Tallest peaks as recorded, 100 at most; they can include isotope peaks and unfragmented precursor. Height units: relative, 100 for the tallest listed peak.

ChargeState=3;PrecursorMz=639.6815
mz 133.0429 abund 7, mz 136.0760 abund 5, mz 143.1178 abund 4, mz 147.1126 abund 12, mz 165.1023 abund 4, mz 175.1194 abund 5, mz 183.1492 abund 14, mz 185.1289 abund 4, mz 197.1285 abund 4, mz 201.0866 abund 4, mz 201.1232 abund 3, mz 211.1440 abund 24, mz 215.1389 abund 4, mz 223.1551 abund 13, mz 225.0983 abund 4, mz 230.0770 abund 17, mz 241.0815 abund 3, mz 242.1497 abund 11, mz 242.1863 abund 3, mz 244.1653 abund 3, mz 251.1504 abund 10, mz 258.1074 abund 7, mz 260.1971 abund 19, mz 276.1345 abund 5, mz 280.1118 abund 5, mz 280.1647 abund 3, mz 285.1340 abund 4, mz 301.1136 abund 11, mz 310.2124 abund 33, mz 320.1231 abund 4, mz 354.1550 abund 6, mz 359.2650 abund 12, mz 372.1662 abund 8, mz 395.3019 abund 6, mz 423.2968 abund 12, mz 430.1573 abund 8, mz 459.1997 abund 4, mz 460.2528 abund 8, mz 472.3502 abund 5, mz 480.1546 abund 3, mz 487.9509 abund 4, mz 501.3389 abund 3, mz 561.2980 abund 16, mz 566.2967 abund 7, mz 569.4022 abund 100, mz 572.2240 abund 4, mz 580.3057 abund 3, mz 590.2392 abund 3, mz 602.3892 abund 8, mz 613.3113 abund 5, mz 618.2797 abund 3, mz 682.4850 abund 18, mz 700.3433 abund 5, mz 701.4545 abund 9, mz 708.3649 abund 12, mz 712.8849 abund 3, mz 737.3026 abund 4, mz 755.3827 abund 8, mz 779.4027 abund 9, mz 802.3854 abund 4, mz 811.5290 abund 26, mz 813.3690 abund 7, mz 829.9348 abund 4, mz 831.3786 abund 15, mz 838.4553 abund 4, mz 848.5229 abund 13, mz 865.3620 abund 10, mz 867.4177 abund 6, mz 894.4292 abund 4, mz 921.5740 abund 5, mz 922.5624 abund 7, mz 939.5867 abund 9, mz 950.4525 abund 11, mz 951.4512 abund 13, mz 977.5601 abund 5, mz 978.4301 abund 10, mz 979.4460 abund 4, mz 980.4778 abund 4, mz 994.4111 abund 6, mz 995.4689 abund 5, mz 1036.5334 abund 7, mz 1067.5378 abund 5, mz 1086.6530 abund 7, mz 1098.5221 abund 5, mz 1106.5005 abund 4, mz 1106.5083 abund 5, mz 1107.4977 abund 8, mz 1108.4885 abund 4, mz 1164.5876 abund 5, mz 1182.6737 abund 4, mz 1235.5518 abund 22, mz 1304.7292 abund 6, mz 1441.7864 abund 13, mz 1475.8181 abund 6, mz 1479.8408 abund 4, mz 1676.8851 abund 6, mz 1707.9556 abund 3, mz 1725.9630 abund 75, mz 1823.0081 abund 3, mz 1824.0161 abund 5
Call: AGISFHSMFQEIPLVIK (0.99)
Modified residues: none
Mass error: -0.2 ppm
Intensity explained: 43%
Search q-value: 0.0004
Protein match: Eukaryotic translation initiation factor 3 subunit H (v1g168210, A7SA47)
Residues: 170-186
Organism: Nematostella vectensis
Order taken from the database: A1-I3, S4-F5
Peak labels:
y1: 147.1126
b3: 242.1497
y2-H2O: 242.1863
y2: 260.1971
int(PLV): 310.2124
int(SFH-H2O): 354.1550
y3: 359.2650
int(SFH): 372.1662
int(IPLV): 423.2968
int(SFHS): 459.1997
y4: 472.3502
y5: 569.4022
b6: 613.3113
b11(2+): 618.2797
y6: 682.4850
b7: 700.3433
y12-NH3(2+): 712.8849
y7: 811.5290
b8-H2O: 813.3690
y14-NH3(2+): 829.9348
b8: 831.3786
y14(2+): 838.4553
y8-H2O: 921.5740
y8-NH3: 922.5624
y8: 939.5867
y9: 1086.6530
b10: 1106.5083
b11: 1235.5518
y11: 1304.7292
y12: 1441.7864

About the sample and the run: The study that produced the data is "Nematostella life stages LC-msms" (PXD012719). The origin of the sample is Nematostella vectensis. Eggs dejellied with cysteine; lysis in 8 M urea/ammonium bicarbonate, DTT/iodoacetamide, trypsin digestion, C18 StageTip desalting; nanoUHPLC 180-min gradient on 50 cm PepMap C18, Q Exactive Plus, data-dependent top-15 HCD. The digesting enzyme was trypsin. Fragment m/z values are singly charged equivalents where a charge could be assigned, and as recorded otherwise.